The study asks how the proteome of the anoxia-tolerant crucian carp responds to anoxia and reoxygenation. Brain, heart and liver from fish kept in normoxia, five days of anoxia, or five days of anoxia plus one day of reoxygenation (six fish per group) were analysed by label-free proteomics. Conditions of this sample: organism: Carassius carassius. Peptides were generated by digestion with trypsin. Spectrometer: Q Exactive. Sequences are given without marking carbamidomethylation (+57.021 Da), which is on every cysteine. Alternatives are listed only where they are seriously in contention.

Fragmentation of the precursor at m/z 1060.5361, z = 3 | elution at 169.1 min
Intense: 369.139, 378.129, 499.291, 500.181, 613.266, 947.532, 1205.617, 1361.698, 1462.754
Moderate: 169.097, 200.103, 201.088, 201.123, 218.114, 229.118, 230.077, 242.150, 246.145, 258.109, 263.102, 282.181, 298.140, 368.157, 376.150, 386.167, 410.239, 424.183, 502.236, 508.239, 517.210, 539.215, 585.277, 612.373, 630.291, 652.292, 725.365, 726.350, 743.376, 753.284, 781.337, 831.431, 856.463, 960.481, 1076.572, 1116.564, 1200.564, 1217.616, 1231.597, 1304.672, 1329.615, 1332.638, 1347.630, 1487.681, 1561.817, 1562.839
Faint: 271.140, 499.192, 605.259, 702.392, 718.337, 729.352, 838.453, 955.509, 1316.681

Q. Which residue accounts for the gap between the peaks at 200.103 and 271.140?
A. Peak-to-peak difference 71.037; matches alanine (A), residue mass 71.037.

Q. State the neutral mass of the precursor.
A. 3178.586 Da, obtained as 3 × (m/z − 1.00728).

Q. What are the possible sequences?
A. QAADMILLDDNFASIVTGVEEGRLIFDNL (prob. 99%)

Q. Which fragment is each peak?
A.
200.103  b2
201.123  SI internal
229.118  y2-NH3
230.077  DN internal
246.145  y2
258.109  AAD internal
263.102  FD internal
271.140  b3
368.157  b4-H2O
369.139  b4-NH3
386.167  b4
499.192  b5-H2O
500.181  b5-NH3
508.239  y4
517.210  b5
613.266  b6-NH3
630.291  b6
725.365  b7-H2O
726.350  b7-NH3
743.376  b7
838.453  b8-H2O
856.463  b8
947.532  y8
1076.572  y9
1200.564  b11
1205.617  y10
1329.615  b12-H2O
1347.630  b12
1361.698  y12
1462.754  y13
1487.681  b14-H2O
1561.817  y14

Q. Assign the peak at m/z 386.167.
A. Ion b4 is the peak at m/z 386.167: the first 4 residues (QAAD), charge 1+.

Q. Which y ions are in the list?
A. y2, y4, y8, y9, y10, y12, y13 and y14.

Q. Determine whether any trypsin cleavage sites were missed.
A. The enzyme failed to cut after R23, giving a count of 1.

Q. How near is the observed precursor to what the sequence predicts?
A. Error in ppm: +0.3 (calculated m/z 1060.5358).